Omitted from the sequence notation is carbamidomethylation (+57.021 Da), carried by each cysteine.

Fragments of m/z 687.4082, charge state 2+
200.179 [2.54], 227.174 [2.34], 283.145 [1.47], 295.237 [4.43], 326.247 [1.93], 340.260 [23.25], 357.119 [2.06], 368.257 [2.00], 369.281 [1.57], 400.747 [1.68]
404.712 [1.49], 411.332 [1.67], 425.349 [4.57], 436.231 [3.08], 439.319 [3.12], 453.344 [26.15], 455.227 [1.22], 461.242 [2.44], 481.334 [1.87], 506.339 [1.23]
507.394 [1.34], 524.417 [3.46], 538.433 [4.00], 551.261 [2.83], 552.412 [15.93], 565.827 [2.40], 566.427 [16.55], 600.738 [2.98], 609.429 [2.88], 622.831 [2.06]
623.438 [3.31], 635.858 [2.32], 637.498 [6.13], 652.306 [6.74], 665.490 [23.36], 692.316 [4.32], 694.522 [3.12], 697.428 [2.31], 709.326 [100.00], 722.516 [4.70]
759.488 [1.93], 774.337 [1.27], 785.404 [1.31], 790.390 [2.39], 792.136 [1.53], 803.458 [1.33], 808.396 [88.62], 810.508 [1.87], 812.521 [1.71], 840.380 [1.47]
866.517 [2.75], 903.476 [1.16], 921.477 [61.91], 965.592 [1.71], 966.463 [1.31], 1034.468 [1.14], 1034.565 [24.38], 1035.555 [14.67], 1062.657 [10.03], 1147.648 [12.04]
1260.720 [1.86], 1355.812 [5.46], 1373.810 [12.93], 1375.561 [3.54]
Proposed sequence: LLLLLVGTDFNR
P(correct): 99%
PTMs: none; Molecular formula: C64H108N16O17; Calculated monoisotopic mass: 1372.8078 Da; Precursor mass error: -4.4 ppm; Explained intensity: 78%; Bonds covered: 9 of 11; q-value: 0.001; Protein's organism: Mus musculus; Neutral mass: 1372.802 Da; Residues whose order the peaks leave open: F10-R12
Peak assignments:
200.179 [2.54] ?, 227.174 [2.34] b_2, 283.145 [1.47] ?, 295.237 [4.43] ?, 326.247 [1.93] internal-LLV, 340.260 [23.25] b_3, 357.119 [2.06] ?, 368.257 [2.00] ?, 369.281 [1.57] ?, 400.747 [1.68] ?
404.712 [1.49] ?, 411.332 [1.67] ?, 425.349 [4.57] a_4, 436.231 [3.08] y_3, 439.319 [3.12] ?, 453.344 [26.15] b_4, 455.227 [1.22] ?, 461.242 [2.44] y_8^2, 481.334 [1.87] ?, 506.339 [1.23] ?
507.394 [1.34] ?, 524.417 [3.46] ?, 538.433 [4.00] a_5, 551.261 [2.83] y_4, 552.412 [15.93] ?, 565.827 [2.40] ?, 566.427 [16.55] b_5, 600.738 [2.98] ?, 609.429 [2.88] ?, 622.831 [2.06] ?
623.438 [3.31] ?, 635.858 [2.32] ?, 637.498 [6.13] a_6, 652.306 [6.74] y_5, 665.490 [23.36] b_6, 692.316 [4.32] ?, 694.522 [3.12] a_7, 697.428 [2.31] ?, 709.326 [100.00] y_6, 722.516 [4.70] b_7
759.488 [1.93] ?, 774.337 [1.27] ?, 785.404 [1.31] ?, 790.390 [2.39] y_7-H2O, 792.136 [1.53] ?, 803.458 [1.33] ?, 808.396 [88.62] y_7, 810.508 [1.87] ?, 812.521 [1.71] ?, 840.380 [1.47] ?
866.517 [2.75] ?, 903.476 [1.16] y_8-H2O, 921.477 [61.91] y_8, 965.592 [1.71] ?, 966.463 [1.31] ?, 1034.468 [1.14] ?, 1034.565 [24.38] y_9, 1035.555 [14.67] ?, 1062.657 [10.03] ?, 1147.648 [12.04] y_10
1260.720 [1.86] y_11, 1355.812 [5.46] ?, 1373.810 [12.93] prec, 1375.561 [3.54] ?

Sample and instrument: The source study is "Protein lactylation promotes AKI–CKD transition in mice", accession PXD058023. Sample species: Mus musculus. The proteins had been digested by trypsin. Spectrometer: timsTOF Pro. Fragment peaks have been charge-reduced to 1+ wherever their charge could be determined.